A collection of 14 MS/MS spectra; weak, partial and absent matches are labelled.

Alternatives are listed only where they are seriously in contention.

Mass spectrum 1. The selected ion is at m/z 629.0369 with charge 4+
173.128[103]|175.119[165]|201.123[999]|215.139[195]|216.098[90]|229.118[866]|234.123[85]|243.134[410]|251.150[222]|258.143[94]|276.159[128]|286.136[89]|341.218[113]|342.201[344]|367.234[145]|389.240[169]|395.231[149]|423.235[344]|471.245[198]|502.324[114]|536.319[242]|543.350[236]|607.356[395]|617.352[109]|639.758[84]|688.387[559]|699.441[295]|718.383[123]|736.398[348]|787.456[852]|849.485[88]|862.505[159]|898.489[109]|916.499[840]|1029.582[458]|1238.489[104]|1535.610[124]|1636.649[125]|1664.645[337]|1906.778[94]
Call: LHDVNNDGFLDEQELEALFTR + a calcium ion in place of two protons (+37.947 Da) (site open)
Match probability: 40%
Interpreted peaks: y1 = 175.119 | b2 = 251.150 | y3 = 423.235 | y4 = 536.319 | y5 = 607.356 | b11 2+ = 639.758 | y6-H2O = 718.383 | y6 = 736.398 | y7 = 849.485 | b13 = 1535.610 | a14 = 1636.649 | b14 = 1664.645 | b16 = 1906.778

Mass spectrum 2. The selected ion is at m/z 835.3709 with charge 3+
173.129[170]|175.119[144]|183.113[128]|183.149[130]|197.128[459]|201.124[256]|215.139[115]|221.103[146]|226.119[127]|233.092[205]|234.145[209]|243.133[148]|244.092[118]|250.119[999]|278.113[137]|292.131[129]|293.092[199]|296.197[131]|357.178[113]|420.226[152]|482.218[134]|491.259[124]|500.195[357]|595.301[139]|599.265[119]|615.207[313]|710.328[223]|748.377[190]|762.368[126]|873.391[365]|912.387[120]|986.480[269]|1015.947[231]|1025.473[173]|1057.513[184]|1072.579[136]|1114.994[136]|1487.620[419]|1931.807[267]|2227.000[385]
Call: NYPVVSIEDPFDQDDWAAWSK and a sodium ion in place of a proton (+21.982 Da), position not fixed by the fragments
Match probability: 40%
Interpreted peaks: y2 = 234.145 | a2 = 250.119 | b2 = 278.113 | int. PVV = 296.197 | y3 = 420.226 | y4 = 491.259 | y6 = 748.377 | y17 2+ = 1015.947 | y16 = 1931.807 | y19 = 2227.000

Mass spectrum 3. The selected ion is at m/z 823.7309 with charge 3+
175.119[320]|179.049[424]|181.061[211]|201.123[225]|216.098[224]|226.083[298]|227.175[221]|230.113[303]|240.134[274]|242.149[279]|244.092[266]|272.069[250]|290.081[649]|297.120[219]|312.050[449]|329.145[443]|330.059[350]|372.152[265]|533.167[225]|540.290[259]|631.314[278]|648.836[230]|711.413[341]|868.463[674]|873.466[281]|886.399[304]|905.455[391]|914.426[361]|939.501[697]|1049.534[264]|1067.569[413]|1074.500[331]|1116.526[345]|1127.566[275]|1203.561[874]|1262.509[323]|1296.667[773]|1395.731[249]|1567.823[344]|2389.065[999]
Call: C[+57.0215]Q[+0.9840]NEQLQTAVTQQASQIQQHK
Match probability: 85%
Molecular formula: C100H165N33O38S; Bonds covered: 9 of 20
Interpreted peaks: b2-H2O = 272.069 | b2 = 290.081 | int. NEQ = 372.152 | b4 = 533.167 | y4 = 540.290 | y11 2+ = 648.836 | y7 = 868.463 | y8 = 939.501 | y9 = 1067.569 | y11 = 1296.667 | y12 = 1395.731 | y14 = 1567.823

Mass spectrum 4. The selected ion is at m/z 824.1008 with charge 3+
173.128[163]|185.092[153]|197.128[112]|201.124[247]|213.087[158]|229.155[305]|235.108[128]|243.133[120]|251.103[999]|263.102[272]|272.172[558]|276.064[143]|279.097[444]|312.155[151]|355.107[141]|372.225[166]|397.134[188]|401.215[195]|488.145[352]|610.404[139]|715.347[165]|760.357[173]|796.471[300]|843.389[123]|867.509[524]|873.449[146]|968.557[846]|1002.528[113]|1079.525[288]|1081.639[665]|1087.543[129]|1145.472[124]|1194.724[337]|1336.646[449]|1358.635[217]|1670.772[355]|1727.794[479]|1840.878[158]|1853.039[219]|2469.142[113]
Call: QTC[+57.0215]DLDTLESLLLTAADRPKPL
Match probability: 90%
Molecular formula: C106H180N28O37S; Bonds covered: 8 of 21
Interpreted peaks: b2-NH3 = 213.087 | y2 = 229.155 | b4-NH3 = 488.145 | y5 = 610.404 | y7 = 796.471 | y8 = 867.509 | y9 = 968.557 | y10 = 1081.639 | b10-H2O = 1145.472 | y11 = 1194.724 | y17 = 1853.039

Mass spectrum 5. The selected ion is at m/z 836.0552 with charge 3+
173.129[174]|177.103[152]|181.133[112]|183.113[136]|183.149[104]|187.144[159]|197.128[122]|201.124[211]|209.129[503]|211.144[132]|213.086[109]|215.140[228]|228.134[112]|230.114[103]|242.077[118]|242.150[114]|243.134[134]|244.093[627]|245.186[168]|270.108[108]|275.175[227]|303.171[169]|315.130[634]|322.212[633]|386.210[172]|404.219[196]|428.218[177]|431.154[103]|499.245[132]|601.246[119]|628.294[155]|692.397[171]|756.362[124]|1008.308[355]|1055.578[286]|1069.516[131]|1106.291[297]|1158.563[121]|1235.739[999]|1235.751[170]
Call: DQALAEQC[+57.0215]LSALTQC[+57.0215]AASGDGNIL
Match probability: 90%
Molecular formula: C101H168N30O40S2; Bonds covered: 5 of 23
Interpreted peaks: int. AAS = 230.114 | b2 = 244.093 | y2 = 245.186 | b3 = 315.130 | b4 = 428.218 | b6 = 628.294

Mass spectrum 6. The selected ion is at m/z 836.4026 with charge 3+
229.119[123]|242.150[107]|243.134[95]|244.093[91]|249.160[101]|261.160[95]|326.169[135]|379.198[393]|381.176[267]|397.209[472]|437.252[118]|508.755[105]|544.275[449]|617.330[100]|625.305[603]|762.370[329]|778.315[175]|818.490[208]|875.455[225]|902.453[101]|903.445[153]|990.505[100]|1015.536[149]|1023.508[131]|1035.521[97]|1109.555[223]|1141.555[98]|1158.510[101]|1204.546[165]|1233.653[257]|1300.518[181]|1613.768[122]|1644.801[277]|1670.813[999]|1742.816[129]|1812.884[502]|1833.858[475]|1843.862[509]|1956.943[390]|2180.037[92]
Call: LFGGPSSRRPSMDSEALGSTSPDR
Match probability: 25%
Alternatives: DNSAAHQIYYDLFEPVLSQFK with a sodium ion in place of a proton (+21.982 Da); the site is not settled (10%)
The evidence is split between these peptides.
Interpreted peaks (top candidate): b2 = 261.160 | y9 = 903.445 | b23-NH3 2+ = 1158.510 | y17-H2O = 1843.862

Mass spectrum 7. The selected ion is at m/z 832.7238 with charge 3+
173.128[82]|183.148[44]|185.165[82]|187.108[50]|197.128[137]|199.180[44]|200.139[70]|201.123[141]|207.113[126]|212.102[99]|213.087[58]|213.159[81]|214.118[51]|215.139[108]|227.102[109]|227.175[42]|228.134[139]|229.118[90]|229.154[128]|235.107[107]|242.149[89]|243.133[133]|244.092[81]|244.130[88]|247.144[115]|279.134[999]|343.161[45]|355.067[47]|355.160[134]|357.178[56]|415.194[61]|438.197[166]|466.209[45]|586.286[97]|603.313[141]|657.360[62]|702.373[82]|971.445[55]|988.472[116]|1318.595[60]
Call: VQADEQFGIWLDSSSPEQTVPY
Match probability: 60%
Interpreted peaks: a2 = 200.139 | b2 = 228.134 | y2 = 279.134 | int. PEQ = 355.160 | int. WLD = 415.194 | b9-NH3 = 971.445 | b9 = 988.472

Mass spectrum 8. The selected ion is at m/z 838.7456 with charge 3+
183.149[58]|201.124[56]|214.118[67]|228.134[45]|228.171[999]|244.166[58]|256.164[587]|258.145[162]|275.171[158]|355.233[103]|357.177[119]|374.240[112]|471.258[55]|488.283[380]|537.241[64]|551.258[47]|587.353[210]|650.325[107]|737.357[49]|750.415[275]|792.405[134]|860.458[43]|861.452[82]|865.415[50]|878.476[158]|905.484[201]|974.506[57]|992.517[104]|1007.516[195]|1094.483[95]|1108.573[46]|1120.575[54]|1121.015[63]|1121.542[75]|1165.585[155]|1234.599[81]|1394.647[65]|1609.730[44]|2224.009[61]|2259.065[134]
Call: [+57.0215]-VVVGEHNLSQNDGTEQYVNVQK
Match probability: 75%
Interpreted peaks: int. LS = 201.124 | int. VN = 214.118 | int. NL = 228.134 | a2 = 228.171 | b2 = 256.164 | y2-NH3 = 258.145 | y2 = 275.171 | b3 = 355.233 | y3 = 374.240 | y4-NH3 = 471.258 | y4 = 488.283 | y5 = 587.353 | y6 = 750.415 | b7 = 792.405 | y7-NH3 = 861.452 | y7 = 878.476 | b8 = 905.484 | b9-H2O = 974.506 | b9 = 992.517 | y8 = 1007.516 | y9 = 1108.573 | b10 = 1120.575 | y10 = 1165.585 | y12 = 1394.647 | y20 = 2259.065

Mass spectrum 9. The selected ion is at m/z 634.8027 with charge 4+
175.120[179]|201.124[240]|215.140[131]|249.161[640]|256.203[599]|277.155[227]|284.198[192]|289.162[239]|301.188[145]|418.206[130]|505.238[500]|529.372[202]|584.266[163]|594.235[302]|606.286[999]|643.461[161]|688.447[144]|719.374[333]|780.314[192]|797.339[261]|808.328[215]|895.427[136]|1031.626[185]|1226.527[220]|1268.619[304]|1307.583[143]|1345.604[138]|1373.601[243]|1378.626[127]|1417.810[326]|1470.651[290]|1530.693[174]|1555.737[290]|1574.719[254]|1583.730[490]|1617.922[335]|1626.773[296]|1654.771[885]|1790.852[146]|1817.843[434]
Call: YILSDSSPVPEFPLAYLTSENR plus a calcium ion in place of two protons (+37.947 Da), site not determined
Match probability: 90%
Interpreted peaks: y1 = 175.120 | int. LS = 201.124 | int. LT = 215.140 | a2 = 249.161 | b2 = 277.155 | y2 = 289.162 | y3 = 418.206 | y4 = 505.238 | y5 = 606.286 | y6 = 719.374 | b11 = 1226.527 | a12 = 1345.604 | b12 = 1373.601 | b13 = 1470.651 | a14 = 1555.737 | y13 = 1574.719 | b14 = 1583.730 | a15 = 1626.773 | b15 = 1654.771 | b16 = 1817.843

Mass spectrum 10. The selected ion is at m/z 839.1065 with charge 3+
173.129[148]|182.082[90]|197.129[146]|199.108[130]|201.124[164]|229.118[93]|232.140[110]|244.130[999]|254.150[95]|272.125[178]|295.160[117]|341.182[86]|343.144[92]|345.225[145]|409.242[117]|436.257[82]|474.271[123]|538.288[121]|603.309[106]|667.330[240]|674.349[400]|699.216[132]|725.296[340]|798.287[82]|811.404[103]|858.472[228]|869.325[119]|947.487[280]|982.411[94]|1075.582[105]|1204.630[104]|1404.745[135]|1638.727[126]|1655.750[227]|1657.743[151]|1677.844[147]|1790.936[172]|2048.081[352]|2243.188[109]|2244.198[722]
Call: [+57.0215]-DVPVGSIIC[+57.0215]ITVEKPQDIEAFK
Match probability: 25%
Alternatives: D[+57.0215]VPVGSIIC[+57.0215]ITVEKPQDIEAFK (10%)
Too few site-determining ions to place the modification firmly.
Interpreted peaks (top candidate): int. SI-CO = 173.129 | int. VP = 197.129 | int. SI = 201.124 | int. VE = 229.118 | a2 = 244.130 | int. PVG = 254.150 | b2 = 272.125 | a3 = 341.182 | y9 2+ = 538.288 | y8 = 947.487 | y9 = 1075.582 | y10 = 1204.630 | y12 = 1404.745 | y14 = 1677.844 | y15 = 1790.936 | y18 = 2048.081 | y20 = 2244.198

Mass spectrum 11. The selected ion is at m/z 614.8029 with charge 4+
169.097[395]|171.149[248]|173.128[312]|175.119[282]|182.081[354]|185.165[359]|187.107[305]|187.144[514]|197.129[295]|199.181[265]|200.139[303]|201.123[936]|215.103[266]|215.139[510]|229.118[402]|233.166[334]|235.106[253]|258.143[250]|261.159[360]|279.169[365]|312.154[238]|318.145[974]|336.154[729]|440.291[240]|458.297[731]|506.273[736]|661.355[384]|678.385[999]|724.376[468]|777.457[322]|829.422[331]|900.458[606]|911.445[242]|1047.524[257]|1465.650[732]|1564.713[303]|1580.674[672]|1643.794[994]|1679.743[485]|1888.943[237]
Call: VDGPAEPELTKEFEVVGYPTLK + a calcium ion in place of two protons (+37.947 Da) (site open)
Match probability: 40%
Interpreted peaks: a2 = 187.107 | b2 = 215.103 | int. GYP = 318.145 | y4-H2O = 440.291 | y4 = 458.297 | y6-NH3 = 661.355 | y6 = 678.385 | y7 = 777.457 | b14 = 1580.674 | b15 = 1679.743

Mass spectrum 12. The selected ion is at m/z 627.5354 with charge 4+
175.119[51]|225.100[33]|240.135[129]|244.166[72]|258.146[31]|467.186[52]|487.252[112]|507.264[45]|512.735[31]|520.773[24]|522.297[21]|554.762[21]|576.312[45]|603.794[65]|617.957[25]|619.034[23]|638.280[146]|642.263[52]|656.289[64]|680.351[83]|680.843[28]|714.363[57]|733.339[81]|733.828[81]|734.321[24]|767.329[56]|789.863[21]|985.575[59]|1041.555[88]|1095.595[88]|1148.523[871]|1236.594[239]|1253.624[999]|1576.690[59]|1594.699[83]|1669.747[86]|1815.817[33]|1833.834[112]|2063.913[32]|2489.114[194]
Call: EGEKPDEKESGDKPEAQKPNEK, carrying a calcium ion in place of two protons (+37.947 Da) at an undetermined site
Match probability: 40%
Interpreted peaks: y2-H2O = 258.146 | y4 = 487.252 | b9-H2O 2+ = 512.735 | y9 2+ = 520.773 | y10-NH3 2+ = 576.312 | y16 3+ = 617.957 | b6-H2O = 638.280 | b6 = 656.289 | y13 2+ = 733.339 | b7-H2O = 767.329 | y14-H2O = 1576.690 | y14 = 1594.699 | y16-H2O = 1833.834 | y18 = 2063.913

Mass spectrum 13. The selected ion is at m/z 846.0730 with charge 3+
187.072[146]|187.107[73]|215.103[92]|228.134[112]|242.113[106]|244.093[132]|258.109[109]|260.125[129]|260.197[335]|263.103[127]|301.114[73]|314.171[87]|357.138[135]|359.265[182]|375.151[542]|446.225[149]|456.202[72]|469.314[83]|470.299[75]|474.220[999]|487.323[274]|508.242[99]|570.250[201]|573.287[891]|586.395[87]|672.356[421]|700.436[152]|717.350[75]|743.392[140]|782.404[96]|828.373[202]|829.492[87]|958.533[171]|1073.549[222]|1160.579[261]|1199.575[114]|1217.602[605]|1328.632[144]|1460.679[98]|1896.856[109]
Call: [+57.0215]-TTDVVVAGEFDQGSDEENVQVLK
Match probability: 75%
Interpreted peaks: int. GE = 187.072 | int. DV-CO = 187.107 | int. DV = 215.103 | int. VQ = 228.134 | b2-H2O = 242.113 | int. DQ = 244.093 | int. AGE = 258.109 | b2 = 260.125 | y2 = 260.197 | int. FD = 263.103 | int. DQG = 301.114 | int. DVV = 314.171 | b3-H2O = 357.138 | y3 = 359.265 | b3 = 375.151 | a4 = 446.225 | y4-H2O = 469.314 | y4-NH3 = 470.299 | b4 = 474.220 | y4 = 487.323 | b5 = 573.287 | y5 = 586.395 | b6 = 672.356 | y6 = 700.436 | b7 = 743.392 | b8-H2O = 782.404 | y9 = 1073.549 | y10 = 1160.579 | y11 = 1217.602 | y12-NH3 = 1328.632 | y13 = 1460.679

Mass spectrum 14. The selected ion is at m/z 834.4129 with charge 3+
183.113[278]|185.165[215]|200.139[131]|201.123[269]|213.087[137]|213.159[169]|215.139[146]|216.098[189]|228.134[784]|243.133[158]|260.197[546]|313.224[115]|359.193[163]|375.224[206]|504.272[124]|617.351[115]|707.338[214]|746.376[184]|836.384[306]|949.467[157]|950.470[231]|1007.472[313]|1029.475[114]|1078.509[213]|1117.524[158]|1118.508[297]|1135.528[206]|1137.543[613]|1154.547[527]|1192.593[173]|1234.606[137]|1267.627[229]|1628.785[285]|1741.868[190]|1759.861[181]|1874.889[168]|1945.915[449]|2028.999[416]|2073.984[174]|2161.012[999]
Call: AGVLSQADYLNLVQC[+57.0215]ETLEDLK and a sodium ion in place of a proton (+21.982 Da), position not fixed by the fragments
Match probability: 90%
Interpreted peaks: int. LS-H2O = 183.113 | int. VL-CO = 185.165 | a3 = 200.139 | int. LS = 201.123 | int. VL = 213.159 | int. TL = 215.139 | int. SQ = 216.098 | b3 = 228.134 | int. LE = 243.133 | y2 = 260.197 | y3 = 375.224 | y4 = 504.272 | y5 = 617.351 | y8 = 1007.472 | y9-H2O = 1117.524 | y9-NH3 = 1118.508 | y9 = 1135.528 | y19 2+ = 1137.543 | b11 = 1154.547 | y10 = 1234.606 | b12 = 1267.627 | y15 = 1874.889 | y16 = 1945.915 | y17 = 2073.984 | y18 = 2161.012

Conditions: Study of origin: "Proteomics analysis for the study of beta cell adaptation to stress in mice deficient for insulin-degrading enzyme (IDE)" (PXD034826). The sample was taken from Mus musculus. The study asks how deficiency of insulin-degrading enzyme (IDE) affects protein homeostasis and the unfolded protein response in pancreatic beta cells. Islets from three IDE knockout and three wild-type non-obese diabetic (NOD) mice were compared by label-free proteomics, each sample injected three times. The digestion used trypsin. The measurements were made on timsTOF. Peaks come from MaxQuant's processed lists, in which most multiply charged fragments are given as 1+.